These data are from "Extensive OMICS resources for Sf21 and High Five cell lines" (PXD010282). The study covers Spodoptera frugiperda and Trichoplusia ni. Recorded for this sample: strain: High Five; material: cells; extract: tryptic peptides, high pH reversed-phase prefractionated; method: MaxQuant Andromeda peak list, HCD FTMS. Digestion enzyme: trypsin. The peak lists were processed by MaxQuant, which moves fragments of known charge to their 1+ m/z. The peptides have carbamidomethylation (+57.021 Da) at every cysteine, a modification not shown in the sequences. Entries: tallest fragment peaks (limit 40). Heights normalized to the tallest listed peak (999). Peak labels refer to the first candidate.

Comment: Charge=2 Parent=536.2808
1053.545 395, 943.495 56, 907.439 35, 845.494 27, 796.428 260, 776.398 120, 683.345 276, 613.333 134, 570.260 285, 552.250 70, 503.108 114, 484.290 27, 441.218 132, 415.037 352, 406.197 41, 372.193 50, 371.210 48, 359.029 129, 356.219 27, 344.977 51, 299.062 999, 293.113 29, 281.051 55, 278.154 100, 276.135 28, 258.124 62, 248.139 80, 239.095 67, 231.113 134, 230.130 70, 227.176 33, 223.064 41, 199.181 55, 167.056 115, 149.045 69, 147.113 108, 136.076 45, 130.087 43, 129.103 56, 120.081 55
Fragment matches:
m/z 147.11: y1
m/z 278.15: y2
m/z 441.22: y3
m/z 570.26: y4
m/z 683.35: y5
m/z 796.43: y6
m/z 943.50: y7
m/z 276.14: b2
m/z 129.10: y1-18
m/z 130.09: y1-17
m/z 552.25: y4-18
m/z 258.12: b2-18
m/z 371.21: b3-18
m/z 372.19: b3-17
m/z 484.29: b4-18
m/z 613.33: b5-18
m/z 776.40: b6-18
m/z 907.44: b7-18
m/z 248.14: a2
m/z 199.18: internal LI-28
m/z 227.18: internal LI
m/z 293.11: internal EY
m/z 356.22: internal LIE
m/z 406.20: internal IEY
m/z 120.08: imm(F)
m/z 136.08: imm(Y)
Peptide: QFLIEYMK, 99%
Calculated mass: 1070.5471 Da; Share of listed intensity explained: 46%; Cleavages seen: 7 of 7; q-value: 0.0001; Organism: Trichoplusia ni; Observed mass: 1070.547 Da; Order taken from the database: none